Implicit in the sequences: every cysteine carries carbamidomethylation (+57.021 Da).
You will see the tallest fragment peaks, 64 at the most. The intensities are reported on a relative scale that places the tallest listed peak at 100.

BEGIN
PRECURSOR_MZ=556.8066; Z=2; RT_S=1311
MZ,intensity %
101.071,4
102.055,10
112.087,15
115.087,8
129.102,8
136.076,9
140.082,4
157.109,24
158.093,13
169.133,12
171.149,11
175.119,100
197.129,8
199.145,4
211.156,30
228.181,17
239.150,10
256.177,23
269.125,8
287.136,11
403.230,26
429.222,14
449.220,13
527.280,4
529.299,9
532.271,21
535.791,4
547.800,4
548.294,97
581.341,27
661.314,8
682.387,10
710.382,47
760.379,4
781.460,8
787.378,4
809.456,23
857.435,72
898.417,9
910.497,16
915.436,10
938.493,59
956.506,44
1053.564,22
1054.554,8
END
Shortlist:
  RVPVEEVER	0.99
Modified residues: none
Precursor error: +0.1 ppm
Cleavages seen: 8 of 8
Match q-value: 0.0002
Species: Toxoplasma gondii
Precursor neutral mass: 1111.599 Da
Order not shown by the fragments: none
Fragment assignments: 175.119: y1 | 548.294: prec-NH3++ | 857.435: y7 | 938.493: b8 | 710.382: b6 | 956.506: y8 | 581.341: b5 | 403.230: y3 | 157.109: y1-H2O | 256.177: b2 | 809.456: b7 | 532.271: y4 | 228.181: a2 | 910.497: a8 | 112.087: immonium R-NH3 | 429.222: y7++ | 158.093: y1-NH3 | 169.133: int VP-CO | 287.136: y2-NH3 | 239.150: b2-NH3 | 102.055: immonium E | 682.387: a6 | 781.460: a7 | 197.129: int VP | 661.314: y5 | 760.379: y6 | 547.800: prec-H2O++

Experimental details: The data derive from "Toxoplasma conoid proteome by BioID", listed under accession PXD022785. This sample is of Toxoplasma gondii RH origin. Sample conditions: strain: RH Δku80 TATi; material: tachyzoites; treatment: biotin; dose: 150 µM; time: 24 h; medium: ED1 medium in human foreskin fibroblasts; extract: streptavidin pulldown. Protein cleavage by trypsin. Instrument of acquisition: Q Exactive.